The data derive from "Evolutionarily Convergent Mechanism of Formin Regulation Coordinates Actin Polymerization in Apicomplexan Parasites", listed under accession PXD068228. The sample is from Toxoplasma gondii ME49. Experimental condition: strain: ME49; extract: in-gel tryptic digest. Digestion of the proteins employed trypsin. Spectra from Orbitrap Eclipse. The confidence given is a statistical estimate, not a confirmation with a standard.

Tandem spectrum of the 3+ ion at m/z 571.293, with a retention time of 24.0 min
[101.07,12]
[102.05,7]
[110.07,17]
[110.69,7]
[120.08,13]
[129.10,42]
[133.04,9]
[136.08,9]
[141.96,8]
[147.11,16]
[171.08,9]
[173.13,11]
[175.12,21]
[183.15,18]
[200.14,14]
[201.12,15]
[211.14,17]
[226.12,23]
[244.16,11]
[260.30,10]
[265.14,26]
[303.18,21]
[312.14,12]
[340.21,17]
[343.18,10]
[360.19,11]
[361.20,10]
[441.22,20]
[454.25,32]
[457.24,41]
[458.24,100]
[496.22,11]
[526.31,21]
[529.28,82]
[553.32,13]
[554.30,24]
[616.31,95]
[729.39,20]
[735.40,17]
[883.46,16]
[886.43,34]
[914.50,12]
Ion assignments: 175.12 (y1), 303.18 (y2), 529.28 (y4), 265.14 (y4(2+)), 616.31 (y5), 729.39 (y6), 883.46 (y8), 200.14 (b2), 886.43 (b10), 101.07 (imm Q), 102.05 (imm E)
First choice: AKTEVGGGEGPLSPEQR - 99%
Modified residues: none
Matched intensity: 37%
From protein: Poly(ADP-ribose) polymerase and DNA-Ligase Zn-finger region domain-containing protein (TGME49_293510, A0A125YUF2)
Protein's organism: Toxoplasma gondii
Measured neutral mass: 1710.857 Da
Residues whose order the peaks leave open: A1-K2, T3-E9, P14-E15